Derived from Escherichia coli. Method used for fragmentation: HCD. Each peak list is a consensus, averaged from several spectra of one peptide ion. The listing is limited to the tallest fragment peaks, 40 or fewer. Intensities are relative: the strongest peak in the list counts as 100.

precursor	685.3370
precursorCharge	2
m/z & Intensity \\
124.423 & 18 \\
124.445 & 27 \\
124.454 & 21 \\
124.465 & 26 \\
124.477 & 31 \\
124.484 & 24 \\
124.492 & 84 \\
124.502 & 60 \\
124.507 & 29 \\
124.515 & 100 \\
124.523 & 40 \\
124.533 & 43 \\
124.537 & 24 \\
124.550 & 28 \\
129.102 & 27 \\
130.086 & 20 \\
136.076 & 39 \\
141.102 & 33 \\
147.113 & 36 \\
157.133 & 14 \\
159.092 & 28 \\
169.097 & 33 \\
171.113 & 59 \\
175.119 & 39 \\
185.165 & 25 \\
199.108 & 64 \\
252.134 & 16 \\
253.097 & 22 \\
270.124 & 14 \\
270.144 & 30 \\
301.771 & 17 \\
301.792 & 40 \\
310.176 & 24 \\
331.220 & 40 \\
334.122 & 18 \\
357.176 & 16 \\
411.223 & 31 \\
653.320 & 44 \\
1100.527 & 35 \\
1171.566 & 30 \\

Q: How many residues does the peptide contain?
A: A total of 12 residues.

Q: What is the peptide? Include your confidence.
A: TPASTQEMLTYK (99%)

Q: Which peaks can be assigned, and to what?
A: y1-H2O = 129.102, y1-NH3 = 130.086, immonium Y = 136.076, y1 = 147.113, a2 = 171.113, b2 = 199.108, b3-H2O = 252.134, b3 = 270.144, y2 = 310.176, b4 = 357.176, y3 = 411.223, y9 = 1100.527, y10 = 1171.566

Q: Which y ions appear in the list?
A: y1, y2, y3, y9 and y10.

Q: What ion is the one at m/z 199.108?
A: At m/z 199.108: b2, corresponding to the first 2 residues (TP), charge 1+.

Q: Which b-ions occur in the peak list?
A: b2, b3 and b4.